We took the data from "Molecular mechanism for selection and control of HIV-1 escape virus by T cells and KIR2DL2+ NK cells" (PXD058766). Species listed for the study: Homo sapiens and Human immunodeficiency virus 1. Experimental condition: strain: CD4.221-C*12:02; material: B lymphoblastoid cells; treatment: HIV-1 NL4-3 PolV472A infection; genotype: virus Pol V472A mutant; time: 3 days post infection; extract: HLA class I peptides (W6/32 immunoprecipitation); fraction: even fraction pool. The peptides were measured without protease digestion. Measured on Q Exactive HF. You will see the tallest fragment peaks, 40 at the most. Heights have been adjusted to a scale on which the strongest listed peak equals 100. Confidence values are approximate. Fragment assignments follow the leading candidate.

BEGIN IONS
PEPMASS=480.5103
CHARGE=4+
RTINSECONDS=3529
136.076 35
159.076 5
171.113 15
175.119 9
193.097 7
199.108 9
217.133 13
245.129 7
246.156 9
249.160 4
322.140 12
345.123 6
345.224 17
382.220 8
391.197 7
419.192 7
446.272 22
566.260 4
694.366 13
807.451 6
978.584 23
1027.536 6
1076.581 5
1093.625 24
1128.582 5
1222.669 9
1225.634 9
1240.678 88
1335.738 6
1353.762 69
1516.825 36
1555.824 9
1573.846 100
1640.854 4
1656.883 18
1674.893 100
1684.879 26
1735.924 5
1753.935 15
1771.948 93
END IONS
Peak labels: {"y1 +R": 175.12, "y2 +A": 246.16, "y3 +V": 345.22, "y4 +T": 446.27, "y8": 978.58, "y10 +FD": 1240.68, "y11 +I": 1353.76, "y12 +Y": 1516.83, "y13 +G": 1573.85, "y14 +T": 1674.89, "y15 +P": 1771.95, "b2 +FP": 245.13, "b5 +TGY": 566.26, "y9-NH3": 1076.58, "y10-H2O": 1222.67, "y13-H2O": 1555.82, "y14-H2O": 1656.88, "y15-H2O": 1753.94, "a2": 217.13, "TG internal": 159.08, "VA internal": 171.11, "PT internal": 199.11, "TGY internal": 322.14, "PTGY internal": 419.19, "imm Y": 136.08}
First choice: FPTGYIFDRFKTTVAR, 0.99
Elemental formula: C91H135N23O23; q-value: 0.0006; Source protein: Equilibrative nucleobase transporter 1 (SLC43A3, Q8NBI5); Position in protein: 86-101; Measured neutral mass: 1918.012 Da; Residues the ladder does not order: F7-D8, R9-T12